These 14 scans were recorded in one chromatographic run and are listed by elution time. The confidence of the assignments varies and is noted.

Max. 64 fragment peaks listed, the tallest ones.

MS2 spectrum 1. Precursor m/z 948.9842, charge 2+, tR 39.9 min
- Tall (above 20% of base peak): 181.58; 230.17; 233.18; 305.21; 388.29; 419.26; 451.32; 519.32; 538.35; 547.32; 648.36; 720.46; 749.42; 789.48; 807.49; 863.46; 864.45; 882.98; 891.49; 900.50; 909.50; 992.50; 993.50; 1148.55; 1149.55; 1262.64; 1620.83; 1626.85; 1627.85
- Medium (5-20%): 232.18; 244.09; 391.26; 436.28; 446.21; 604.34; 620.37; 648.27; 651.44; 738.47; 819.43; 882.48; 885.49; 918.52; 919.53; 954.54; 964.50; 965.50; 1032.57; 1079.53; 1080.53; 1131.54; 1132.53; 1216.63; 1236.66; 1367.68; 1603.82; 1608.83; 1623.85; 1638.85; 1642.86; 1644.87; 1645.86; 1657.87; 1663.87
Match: [TMTpro]-NQTTNESS[Phospho]ISK[TMTpro] (high); [TMTpro]-NQTTNES[Phospho]SISK[TMTpro] (very low)
These differ only in where the modification sits.
Intensity explained: 40%; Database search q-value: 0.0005; Organism: Plasmodium falciparum; Measured neutral mass: 1895.954 Da
Marked peaks for the first candidate:
305.21	tag ion
391.26	a1
419.26	b1
451.32	y1
519.32	a2
538.35	y2
547.32	b2
620.37	a3
648.36	b3
651.44	y3
720.46	y4-H3PO4
749.42	b4
807.49	y5-H3PO4
863.46	b5
864.45	b5 iso1
964.50	a6
992.50	b6
1079.53	b7
1080.53	b7 iso1
1148.55	y7

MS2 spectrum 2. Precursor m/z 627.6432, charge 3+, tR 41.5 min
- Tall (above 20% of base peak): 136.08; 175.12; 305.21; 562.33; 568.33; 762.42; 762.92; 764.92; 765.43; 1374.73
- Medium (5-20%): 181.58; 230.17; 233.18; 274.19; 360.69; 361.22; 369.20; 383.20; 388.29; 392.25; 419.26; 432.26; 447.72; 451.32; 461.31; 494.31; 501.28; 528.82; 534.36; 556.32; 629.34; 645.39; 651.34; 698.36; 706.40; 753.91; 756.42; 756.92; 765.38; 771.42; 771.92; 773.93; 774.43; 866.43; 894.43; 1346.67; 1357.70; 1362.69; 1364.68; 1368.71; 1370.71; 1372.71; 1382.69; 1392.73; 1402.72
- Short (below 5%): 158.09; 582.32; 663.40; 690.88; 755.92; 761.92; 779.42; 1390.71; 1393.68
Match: [TMTpro]-SYK[TMTpro]S[Phospho]QS[Phospho]ASVR (high)
Intensity explained: 18%; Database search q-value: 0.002; Organism: Plasmodium falciparum; Measured neutral mass: 1879.908 Da
Marked peaks:
136.08	imm. Y
158.09	y1-NH3
175.12	y1
274.19	y2
305.21	tag ion
361.22	y3
392.25	b1
432.26	y4
494.31	b3++
501.28	y5-H3PO4
528.82	b4-H3PO4++
629.34	y6-H3PO4

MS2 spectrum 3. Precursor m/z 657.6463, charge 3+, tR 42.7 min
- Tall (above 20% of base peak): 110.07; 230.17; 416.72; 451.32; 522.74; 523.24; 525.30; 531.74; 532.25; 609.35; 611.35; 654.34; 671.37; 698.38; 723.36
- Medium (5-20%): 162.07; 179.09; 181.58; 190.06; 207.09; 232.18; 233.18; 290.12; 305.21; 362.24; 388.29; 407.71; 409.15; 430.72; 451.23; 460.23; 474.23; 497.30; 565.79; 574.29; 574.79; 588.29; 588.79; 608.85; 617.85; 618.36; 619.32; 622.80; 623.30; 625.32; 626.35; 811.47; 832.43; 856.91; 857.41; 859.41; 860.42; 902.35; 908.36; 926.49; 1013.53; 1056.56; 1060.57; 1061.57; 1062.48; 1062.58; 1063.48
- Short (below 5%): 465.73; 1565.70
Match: [TMTpro]-GYES[Phospho]HSDISC[Carbamidomethyl]K[TMTpro] (very high)
Intensity explained: 54%; Organism: Plasmodium falciparum; Measured neutral mass: 1969.917 Da
Marked peaks:
110.07	imm. H
305.21	tag ion
362.24	b1
430.72	b5-H3PO4++
451.32	y1
474.23	b6-H3PO4++
497.30	a2
525.30	b2
531.74	b7-H3PO4++
532.25	b7-H3PO4++ iso1
588.29	b8-H3PO4++
588.79	b8-H3PO4++ iso1
611.35	y2
626.35	a3
654.34	b3
698.38	y3
723.36	b4-H3PO4
811.47	y4
860.42	b5-H3PO4
926.49	y5
1013.53	y6
1062.48	b7-H3PO4
1063.48	b7-H3PO4 iso1

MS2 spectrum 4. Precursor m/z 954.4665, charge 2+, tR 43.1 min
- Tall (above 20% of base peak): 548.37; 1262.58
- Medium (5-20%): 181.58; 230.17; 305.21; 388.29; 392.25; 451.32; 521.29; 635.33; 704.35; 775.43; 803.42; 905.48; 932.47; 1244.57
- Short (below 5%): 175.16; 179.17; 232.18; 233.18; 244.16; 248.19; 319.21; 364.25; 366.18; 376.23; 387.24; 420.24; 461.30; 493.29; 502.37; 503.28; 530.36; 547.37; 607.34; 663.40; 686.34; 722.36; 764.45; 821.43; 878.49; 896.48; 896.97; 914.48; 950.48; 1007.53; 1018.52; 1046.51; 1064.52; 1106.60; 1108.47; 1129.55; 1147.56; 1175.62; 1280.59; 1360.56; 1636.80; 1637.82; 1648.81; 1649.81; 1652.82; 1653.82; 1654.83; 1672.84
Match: [TMTpro]-SENS[Phospho]VENTDPK[TMTpro] (very high)
Intensity explained: 70%; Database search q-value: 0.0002; Organism: Plasmodium falciparum; Measured neutral mass: 1906.918 Da
Marked peaks:
305.21	tag ion
364.25	a1
392.25	b1
451.32	y1
493.29	a2
503.28	b2-H2O
521.29	b2
530.36	y2-H2O
548.37	y2
607.34	a3
635.33	b3
663.40	y3
704.35	b4-H3PO4
764.45	y4
803.42	b5-H3PO4
878.49	y5
905.48	parent-H3PO4++
932.47	b6-H3PO4
1007.53	y6
1046.51	b7-H3PO4
1106.60	y7
1147.56	b8-H3PO4
1175.62	y8-H3PO4
1262.58	b9-H3PO4
1360.56	b9

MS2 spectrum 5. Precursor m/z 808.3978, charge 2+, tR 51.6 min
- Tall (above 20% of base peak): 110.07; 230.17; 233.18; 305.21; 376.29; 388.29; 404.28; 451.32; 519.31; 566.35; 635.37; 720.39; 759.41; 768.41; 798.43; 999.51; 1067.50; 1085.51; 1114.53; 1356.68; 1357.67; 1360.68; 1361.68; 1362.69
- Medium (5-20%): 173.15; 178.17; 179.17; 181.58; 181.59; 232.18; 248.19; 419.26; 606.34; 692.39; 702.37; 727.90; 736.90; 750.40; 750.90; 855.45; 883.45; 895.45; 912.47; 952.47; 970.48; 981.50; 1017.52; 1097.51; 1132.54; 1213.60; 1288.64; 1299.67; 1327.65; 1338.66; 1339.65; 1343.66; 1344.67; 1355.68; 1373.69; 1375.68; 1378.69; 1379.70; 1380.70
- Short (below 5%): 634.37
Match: [TMTpro]-VDSNYS[Phospho]DK[TMTpro] (very high)
Intensity explained: 51%; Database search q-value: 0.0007; Organism: Plasmodium falciparum; Measured neutral mass: 1614.781 Da
Marked peaks:
305.21	tag ion
376.29	a1
404.28	b1
451.32	y1
519.31	b2
566.35	y2
606.34	b3
635.37	y3-H3PO4
692.39	a4
702.37	b4-H2O
720.39	b4
759.41	parent-H3PO4++
798.43	y4-H3PO4
855.45	a5
883.45	b5
912.47	y5-H3PO4
952.47	b6-H3PO4
999.51	y6-H3PO4
1067.50	b7-H3PO4
1114.53	y7-H3PO4

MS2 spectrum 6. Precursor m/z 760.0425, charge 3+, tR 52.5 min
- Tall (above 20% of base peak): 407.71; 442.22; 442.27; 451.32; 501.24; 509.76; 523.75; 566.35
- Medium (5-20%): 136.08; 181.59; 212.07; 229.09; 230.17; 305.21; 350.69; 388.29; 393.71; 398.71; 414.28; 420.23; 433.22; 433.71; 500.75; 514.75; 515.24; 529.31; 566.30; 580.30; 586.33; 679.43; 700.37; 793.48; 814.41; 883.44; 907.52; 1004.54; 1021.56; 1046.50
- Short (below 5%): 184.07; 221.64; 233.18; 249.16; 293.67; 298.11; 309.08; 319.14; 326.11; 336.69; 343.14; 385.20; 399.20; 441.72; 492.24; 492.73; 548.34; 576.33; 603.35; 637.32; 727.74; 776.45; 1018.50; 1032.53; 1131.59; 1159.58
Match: [TMTpro]-HSGNNS[Phospho]YINNNLDK[TMTpro] (very high)
Intensity explained: 67%; Organism: Plasmodium falciparum; Measured neutral mass: 2277.106 Da
Marked peaks:
136.08	imm. Y
221.64	b1++
229.09	NN internal
293.67	b3++
305.21	tag ion
343.14	NNN internal
350.69	b4++
398.71	b5-H2O++
399.20	b5-NH3++
407.71	b5++
414.28	a1
442.22	b6-H3PO4++
442.27	b1
451.32	y1
523.75	b7-H3PO4++
529.31	b2
548.34	y2-H2O
566.35	y2
580.30	b8-H3PO4++
586.33	b3
637.32	b9-H3PO4++
679.43	y3
700.37	b4
776.45	y4-NH3
793.48	y4
814.41	b5
883.44	b6-H3PO4
907.52	y5
1004.54	y6-NH3
1021.56	y6
1046.50	b7-H3PO4
1159.58	b8-H3PO4

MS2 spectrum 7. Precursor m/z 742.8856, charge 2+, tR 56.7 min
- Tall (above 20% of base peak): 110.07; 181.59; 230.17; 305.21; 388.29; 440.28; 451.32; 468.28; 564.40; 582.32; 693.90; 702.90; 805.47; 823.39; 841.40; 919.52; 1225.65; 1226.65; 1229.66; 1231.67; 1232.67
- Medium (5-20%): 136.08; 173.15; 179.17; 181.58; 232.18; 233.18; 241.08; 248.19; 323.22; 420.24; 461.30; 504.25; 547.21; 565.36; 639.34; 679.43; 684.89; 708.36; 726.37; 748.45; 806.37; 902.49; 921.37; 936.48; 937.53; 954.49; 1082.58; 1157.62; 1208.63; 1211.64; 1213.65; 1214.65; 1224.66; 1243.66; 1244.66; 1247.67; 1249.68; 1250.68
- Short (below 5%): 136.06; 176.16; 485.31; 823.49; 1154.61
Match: [TMTpro]-YNGS[Phospho]DIK[TMTpro] (very high)
Intensity explained: 45%; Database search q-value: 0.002; Organism: Plasmodium falciparum; Measured neutral mass: 1483.757 Da
Marked peaks:
136.08	imm. Y
305.21	tag ion
440.28	a1
451.32	y1
468.28	b1
564.40	y2
582.32	b2
639.34	b3
679.43	y3
693.90	parent-H3PO4++
708.36	b4-H3PO4
748.45	y4-H3PO4
805.47	y5-H3PO4
823.39	b5-H3PO4
919.52	y6-H3PO4
921.37	b5
936.48	b6-H3PO4

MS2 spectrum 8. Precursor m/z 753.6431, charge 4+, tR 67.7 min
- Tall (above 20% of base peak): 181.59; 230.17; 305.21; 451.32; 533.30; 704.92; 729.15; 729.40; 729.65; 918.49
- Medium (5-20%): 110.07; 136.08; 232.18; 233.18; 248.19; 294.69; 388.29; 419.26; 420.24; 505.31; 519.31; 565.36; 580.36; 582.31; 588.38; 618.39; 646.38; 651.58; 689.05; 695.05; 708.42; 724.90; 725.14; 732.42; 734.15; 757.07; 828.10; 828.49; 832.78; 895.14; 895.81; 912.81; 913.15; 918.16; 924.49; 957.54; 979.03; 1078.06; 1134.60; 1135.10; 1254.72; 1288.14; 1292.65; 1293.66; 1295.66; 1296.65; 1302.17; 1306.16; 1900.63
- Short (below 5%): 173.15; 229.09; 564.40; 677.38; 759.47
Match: [TMTpro]-NNIIS[Phospho]EGEEESRK[TMTpro]EQEK[TMTpro] (high); [TMTpro]-NNIISEGEEES[Phospho]RK[TMTpro]EQEK[TMTpro] (very low)
These differ only in where the modification sits.
Intensity explained: 53%; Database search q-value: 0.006; Organism: Plasmodium falciparum; Measured neutral mass: 3010.543 Da
Marked peaks for the first candidate:
305.21	tag ion
419.26	b1
451.32	y1
505.31	a2
533.30	b2
580.36	y2
618.39	a3
646.38	b3
704.92	y6-NH3++
708.42	y3
729.15	parent-H3PO4++++
729.40	parent-H3PO4++++ iso1
729.65	parent-H3PO4++++ iso2
759.47	b4
828.49	b5-H3PO4
957.54	b6-H3PO4
979.03	y11++
1078.06	y13-H3PO4++
1134.60	y14-H3PO4++
1135.10	y14-H3PO4++ iso1
1288.14	y16-H2O++

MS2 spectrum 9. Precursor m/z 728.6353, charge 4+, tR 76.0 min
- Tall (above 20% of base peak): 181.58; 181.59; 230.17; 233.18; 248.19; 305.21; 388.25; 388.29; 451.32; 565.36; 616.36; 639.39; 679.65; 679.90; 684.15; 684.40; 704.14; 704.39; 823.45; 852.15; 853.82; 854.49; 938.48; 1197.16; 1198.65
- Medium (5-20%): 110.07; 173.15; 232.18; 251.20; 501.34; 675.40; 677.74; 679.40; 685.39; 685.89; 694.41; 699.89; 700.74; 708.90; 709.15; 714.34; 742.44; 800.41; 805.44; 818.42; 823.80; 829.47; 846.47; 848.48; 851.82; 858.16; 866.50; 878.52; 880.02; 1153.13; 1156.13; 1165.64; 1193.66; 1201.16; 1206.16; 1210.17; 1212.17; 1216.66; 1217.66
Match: [TMTpro]-T[Phospho]LDS[Phospho]DK[TMTpro]LK[TMTpro]DEENK[TMTpro] (very high)
Intensity explained: 28%; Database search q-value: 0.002; Organism: Plasmodium falciparum; Measured neutral mass: 2910.512 Da
Marked peaks:
305.21	tag ion
451.32	y1
501.34	b2-H3PO4
565.36	y2
616.36	b3-H3PO4
639.39	y8+++
677.74	y9+++
685.89	y6++
694.41	y3
704.14	parent-H3PO4++++
704.39	parent-H3PO4++++ iso1
714.34	b3
742.44	y7++
805.44	y4-H2O
823.45	y4
938.48	y5

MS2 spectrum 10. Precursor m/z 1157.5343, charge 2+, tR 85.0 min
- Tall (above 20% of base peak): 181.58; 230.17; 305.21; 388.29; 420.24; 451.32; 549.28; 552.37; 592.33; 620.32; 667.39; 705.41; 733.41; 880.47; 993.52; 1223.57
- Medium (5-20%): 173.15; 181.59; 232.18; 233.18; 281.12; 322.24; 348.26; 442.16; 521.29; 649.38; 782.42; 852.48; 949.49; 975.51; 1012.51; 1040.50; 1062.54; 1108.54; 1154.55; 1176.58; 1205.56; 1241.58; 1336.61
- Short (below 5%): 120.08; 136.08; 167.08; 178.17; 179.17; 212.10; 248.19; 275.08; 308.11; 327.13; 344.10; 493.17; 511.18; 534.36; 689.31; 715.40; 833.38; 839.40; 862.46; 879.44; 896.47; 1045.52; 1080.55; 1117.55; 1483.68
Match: [TMTpro]-DEALFC[Carbamidomethyl]NS[Phospho]PNDDTK[TMTpro] (very high)
Intensity explained: 80%; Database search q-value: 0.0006; Organism: Plasmodium falciparum; Measured neutral mass: 2313.054 Da
Marked peaks:
120.08	imm. F
212.10	PN internal
275.08	C[Carbamidomethyl]N internal
305.21	tag ion
308.11	FC[Carbamidomethyl] internal
327.13	PND internal
420.24	b1
442.16	PNDD internal
451.32	y1
521.29	a2
534.36	y2-H2O
549.28	b2
552.37	y2
592.33	a3
620.32	b3
649.38	y3-H2O
667.39	y3
705.41	a4
715.40	b4-H2O
733.41	b4
782.42	y4
852.48	a5
862.46	b5-H2O
879.44	y5-NH3
880.47	b5
896.47	y5
975.51	y6-H2O
993.52	y6
1012.51	a6
1040.50	b6
1062.54	y7-H3PO4
1108.54	parent-H3PO4++
1154.55	b7
1176.58	y8-H3PO4
1223.57	b8-H3PO4
1336.61	y9-H3PO4
1483.68	y10-H3PO4

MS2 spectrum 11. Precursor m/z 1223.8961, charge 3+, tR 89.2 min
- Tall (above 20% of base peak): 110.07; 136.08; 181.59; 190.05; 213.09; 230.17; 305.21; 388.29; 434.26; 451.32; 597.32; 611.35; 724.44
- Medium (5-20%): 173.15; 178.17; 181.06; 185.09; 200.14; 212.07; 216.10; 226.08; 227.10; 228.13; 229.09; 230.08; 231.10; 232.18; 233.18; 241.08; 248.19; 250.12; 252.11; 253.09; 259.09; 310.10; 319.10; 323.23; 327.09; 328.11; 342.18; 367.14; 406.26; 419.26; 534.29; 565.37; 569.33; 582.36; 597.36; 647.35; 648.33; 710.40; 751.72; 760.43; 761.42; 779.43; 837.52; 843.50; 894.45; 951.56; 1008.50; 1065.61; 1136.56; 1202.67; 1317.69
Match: [TMTpro]-EYIS[Phospho]DNQTNFNNDQEGVDHNNLLC[Carbamidomethyl]K[TMTpro] (very high)
Intensity explained: 52%; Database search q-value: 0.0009; Organism: Plasmodium falciparum; Measured neutral mass: 3668.666 Da
Marked peaks:
110.07	imm. H
136.08	imm. Y
200.14	NL-CO internal
216.10	TN internal
228.13	NL internal
229.09	NN internal
230.08	DN internal
252.11	HN internal
253.09	DH internal
305.21	tag ion
342.18	NNL internal
367.14	DHN internal
406.26	a1
434.26	b1
451.32	y1
569.33	a2
597.32	b2
611.35	y2
710.40	b3
724.44	y3
779.43	b4-H3PO4
837.52	y4
894.45	b5-H3PO4
951.56	y5
1008.50	b6-H3PO4
1065.61	y6
1136.56	b7-H3PO4
1202.67	y7
1317.69	y8

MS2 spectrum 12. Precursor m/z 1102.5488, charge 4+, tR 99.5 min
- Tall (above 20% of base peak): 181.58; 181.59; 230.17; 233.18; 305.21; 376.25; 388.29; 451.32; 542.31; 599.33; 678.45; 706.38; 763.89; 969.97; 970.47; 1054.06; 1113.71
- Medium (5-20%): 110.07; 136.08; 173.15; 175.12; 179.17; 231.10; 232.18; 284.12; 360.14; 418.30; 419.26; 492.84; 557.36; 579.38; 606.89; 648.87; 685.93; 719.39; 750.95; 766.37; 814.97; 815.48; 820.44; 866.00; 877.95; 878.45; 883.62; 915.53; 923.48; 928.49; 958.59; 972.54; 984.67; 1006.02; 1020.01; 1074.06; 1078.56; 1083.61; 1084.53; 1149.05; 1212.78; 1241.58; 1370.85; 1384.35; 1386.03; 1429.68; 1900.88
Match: [TMTpro]-AC[Carbamidomethyl]K[TMTpro]NNVDDLDS[Phospho]DVEEADVTEESAVETK[TMTpro]K[TMTpro] (high)
Intensity explained: 28%; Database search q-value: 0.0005; Organism: Plasmodium falciparum; Measured neutral mass: 4406.166 Da
Marked peaks:
305.21	tag ion
360.14	TEE internal
376.25	b1
451.32	y1
492.84	y3++
557.36	y4++
606.89	y5++
685.93	y7++
814.97	y9++
815.48	y9++ iso1
883.62	y2
972.54	y12++
984.67	y3
1113.71	y4
1212.78	y5
1370.85	y7

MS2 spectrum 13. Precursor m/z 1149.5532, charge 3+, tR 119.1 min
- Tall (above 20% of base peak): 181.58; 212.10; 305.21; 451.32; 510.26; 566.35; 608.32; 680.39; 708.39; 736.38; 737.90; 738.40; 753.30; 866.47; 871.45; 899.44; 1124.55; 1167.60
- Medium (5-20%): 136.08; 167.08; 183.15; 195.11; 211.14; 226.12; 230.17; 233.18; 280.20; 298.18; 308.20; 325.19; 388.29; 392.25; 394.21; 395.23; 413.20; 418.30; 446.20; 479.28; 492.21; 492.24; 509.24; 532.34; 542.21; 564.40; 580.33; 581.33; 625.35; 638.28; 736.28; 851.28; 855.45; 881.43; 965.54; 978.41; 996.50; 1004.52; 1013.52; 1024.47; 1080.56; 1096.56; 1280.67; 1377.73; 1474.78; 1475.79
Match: [TMTpro]-LNENNNLY[Phospho]LNC[Carbamidomethyl]LSDSYDENNVIK[TMTpro] (very low); [TMTpro]-LNENNNLYLNC[Carbamidomethyl]LS[Phospho]DSYDENNVIK[TMTpro] (very low); [TMTpro]-LNENNNLYLNC[Carbamidomethyl]LSDS[Phospho]YDENNVIK[TMTpro] (very low); [TMTpro]-LNENNNLYLNC[Carbamidomethyl]LSDSY[Phospho]DENNVIK[TMTpro] (very low)
These differ only in where the modification sits.
Measured neutral mass: 3445.638 Da
Marked peaks for the first candidate:
136.08	imm. Y
305.21	tag ion
418.30	b1
451.32	y1
532.34	b2
564.40	y2
871.45	b5-H2O
1280.67	y8-H2O

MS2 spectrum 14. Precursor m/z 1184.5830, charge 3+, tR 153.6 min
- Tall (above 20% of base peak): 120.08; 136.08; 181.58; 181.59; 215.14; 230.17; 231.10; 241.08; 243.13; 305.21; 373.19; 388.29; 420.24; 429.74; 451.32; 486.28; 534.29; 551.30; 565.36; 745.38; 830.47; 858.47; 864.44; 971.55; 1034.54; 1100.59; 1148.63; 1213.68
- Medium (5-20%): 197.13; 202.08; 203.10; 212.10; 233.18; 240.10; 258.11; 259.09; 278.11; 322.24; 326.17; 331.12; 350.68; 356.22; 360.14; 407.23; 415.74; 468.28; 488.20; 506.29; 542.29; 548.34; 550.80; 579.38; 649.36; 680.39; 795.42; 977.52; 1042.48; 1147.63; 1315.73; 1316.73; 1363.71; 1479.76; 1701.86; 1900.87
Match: [TMTpro]-DNPNILEITEEQIYNSELGIS[Phospho]DDNK[TMTpro] (very high)
Intensity explained: 65%; Organism: Plasmodium falciparum; Measured neutral mass: 3550.727 Da
Marked peaks:
136.08	imm. Y
197.13	IT-H2O internal
202.08	NS internal
203.10	TE-CO internal
212.10	NP internal
215.14	IT internal
231.10	TE internal
240.10	EQ-H2O internal
241.08	EE-H2O internal
243.13	LE internal
258.11	EQ internal
259.09	EE internal
278.11	YN internal
305.21	tag ion
331.12	NSE internal
356.22	ILE internal
360.14	TEE internal
420.24	b1
451.32	y1
488.20	TEEQ internal
506.29	a2
534.29	b2
548.34	y2-NH3
565.36	y2
680.39	y3
745.38	b4
795.42	y4
830.47	a5
858.47	b5
864.44	y5-H3PO4
971.55	b6
977.52	y6-H3PO4
1034.54	y7-H3PO4
1100.59	b7
1147.63	y8-H3PO4
1148.63	y8-H3PO4 iso1
1213.68	b8
1363.71	y10-H3PO4

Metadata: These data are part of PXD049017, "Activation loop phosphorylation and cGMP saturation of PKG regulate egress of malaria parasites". Sample from Plasmodium falciparum 3D7. The study examines how stimulation loop phosphorylation (T695) and cGMP binding regulate the Plasmodium falciparum cGMP-dependent protein kinase PKG during egress. Schizonts from a PKG-GFP control line and rapamycin-treated T695A and T695E mutant lines were synchronised with compound 2, released for 15 minutes, and profiled by TMTpro 18-plex phosphoproteomics. All conditions are mixed in each run. Conditions of this sample: strain: 3D7; material: schizonts; treatment: compound 2 for 2 h then washout for 15 min; extract: phosphopeptides (SMOAC TiO2 and Fe-NTA), high pH reversed-phase fraction; tmt mix: PKG-GFP control, pkg T695A and pkg T695E lines (rapamycin treated), 3 biological x 2 technical replicates; fraction: 4. Cleaved with trypsin. Instrument used: Orbitrap Eclipse. Fragmentation used: HCD.